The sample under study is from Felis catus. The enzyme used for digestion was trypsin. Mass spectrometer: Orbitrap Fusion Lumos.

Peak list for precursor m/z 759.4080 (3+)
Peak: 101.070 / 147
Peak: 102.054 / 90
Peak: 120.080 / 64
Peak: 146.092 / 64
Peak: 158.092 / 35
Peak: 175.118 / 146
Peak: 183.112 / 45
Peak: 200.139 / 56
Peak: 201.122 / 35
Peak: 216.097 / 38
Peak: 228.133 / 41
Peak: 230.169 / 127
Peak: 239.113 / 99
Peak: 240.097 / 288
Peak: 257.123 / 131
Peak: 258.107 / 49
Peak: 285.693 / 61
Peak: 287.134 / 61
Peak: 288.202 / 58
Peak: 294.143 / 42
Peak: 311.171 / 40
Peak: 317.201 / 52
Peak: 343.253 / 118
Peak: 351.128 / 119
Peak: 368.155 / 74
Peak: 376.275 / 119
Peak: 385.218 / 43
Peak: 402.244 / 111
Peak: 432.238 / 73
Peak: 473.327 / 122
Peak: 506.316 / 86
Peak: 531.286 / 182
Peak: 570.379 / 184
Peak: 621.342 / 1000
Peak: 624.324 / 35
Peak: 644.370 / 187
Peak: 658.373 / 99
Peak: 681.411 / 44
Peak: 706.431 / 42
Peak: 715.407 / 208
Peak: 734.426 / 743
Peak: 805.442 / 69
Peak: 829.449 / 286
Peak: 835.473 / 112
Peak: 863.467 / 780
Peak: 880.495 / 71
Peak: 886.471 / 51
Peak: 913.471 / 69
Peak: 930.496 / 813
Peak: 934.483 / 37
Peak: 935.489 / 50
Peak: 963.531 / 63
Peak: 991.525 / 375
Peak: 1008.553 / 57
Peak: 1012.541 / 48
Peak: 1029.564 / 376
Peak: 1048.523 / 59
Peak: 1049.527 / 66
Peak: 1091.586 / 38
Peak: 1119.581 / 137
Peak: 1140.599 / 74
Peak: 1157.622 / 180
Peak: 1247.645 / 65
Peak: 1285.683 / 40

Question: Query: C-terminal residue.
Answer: Arginine (R)

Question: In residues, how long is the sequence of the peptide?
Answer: Residues: 17.

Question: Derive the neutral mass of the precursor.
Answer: By the relation M = (m/z − 1.00728) × 3, M is 2275.202 Da.

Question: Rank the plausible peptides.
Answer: [TMT6plex]-LYDIEQQQVTNALENIR
Certainty: 99%
Next best: none found

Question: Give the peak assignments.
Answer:
101.070,Imm-Q
102.054,Imm-E
158.092,y1-NH3
175.118,y1
183.112,internal VT-H2O
200.139,internal QV-CO
201.122,internal VT
216.097,internal TN
228.133,internal QV
230.169,tag ion
240.097,internal EQ-H2O
257.123,internal QQ
258.107,internal EQ
287.134,internal TNA
288.202,y2
343.253,b1
385.218,y3-NH3
402.244,y3
506.316,b2
531.286,y4
621.342,b3
644.370,y5
706.431,a4
715.407,y6
734.426,b4
829.449,y7
835.473,a5
863.467,b5
913.471,y8-NH3
930.496,y8
963.531,a6
991.525,b6
1012.541,y9-NH3
1029.564,y9
1091.586,a7
1119.581,b7
1140.599,y10-NH3
1157.622,y10
1247.645,b8
1285.683,y11

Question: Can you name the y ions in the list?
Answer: y1, y2, y3, y4, y5, y6, y7, y8, y9, y10 and y11.

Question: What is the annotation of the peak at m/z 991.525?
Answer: The m/z 991.525 peak is b6, meaning the first 6 residues (LYDIEQ), charge 1+.

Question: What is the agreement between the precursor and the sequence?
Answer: The error is +0.5 ppm, given a calculated m/z of 759.4076.